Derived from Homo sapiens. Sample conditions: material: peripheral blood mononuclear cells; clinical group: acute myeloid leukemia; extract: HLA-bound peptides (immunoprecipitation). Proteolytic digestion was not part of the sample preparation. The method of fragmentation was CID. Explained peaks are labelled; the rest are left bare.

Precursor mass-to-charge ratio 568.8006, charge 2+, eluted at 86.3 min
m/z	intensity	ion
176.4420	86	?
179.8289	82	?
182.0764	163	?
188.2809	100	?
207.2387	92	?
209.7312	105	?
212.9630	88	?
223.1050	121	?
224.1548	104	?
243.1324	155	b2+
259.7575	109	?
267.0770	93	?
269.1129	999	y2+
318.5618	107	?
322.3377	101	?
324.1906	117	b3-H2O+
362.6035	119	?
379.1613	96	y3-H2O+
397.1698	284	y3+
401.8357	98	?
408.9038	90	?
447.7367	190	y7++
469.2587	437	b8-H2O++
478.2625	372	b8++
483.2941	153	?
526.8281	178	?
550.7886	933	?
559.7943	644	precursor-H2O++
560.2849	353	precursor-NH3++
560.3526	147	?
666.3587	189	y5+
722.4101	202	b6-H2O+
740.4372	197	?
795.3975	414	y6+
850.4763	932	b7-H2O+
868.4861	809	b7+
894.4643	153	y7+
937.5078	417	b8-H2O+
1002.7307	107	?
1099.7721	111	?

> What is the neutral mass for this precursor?
1135.587 Da, calculated as (m/z − 1.00728) × 2.

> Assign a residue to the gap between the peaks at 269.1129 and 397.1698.
The spacing comes out at 128.0569. That corresponds to glutamine (Q), residue mass 128.0586.

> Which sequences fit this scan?
ELVERLQSY - 0.99

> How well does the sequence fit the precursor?
Referenced to the computed m/z of 568.8009, the error is -0.6 ppm.

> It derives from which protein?
Splicing factor 3B subunit 2 (SF3B2, Q13435), residues 49 to 57.

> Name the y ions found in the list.
y2, y3, y5, y6 and y7.

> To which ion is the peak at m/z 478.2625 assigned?
The m/z 478.2625 peak is b8++, meaning the first 8 residues (ELVERLQS), charge 2+.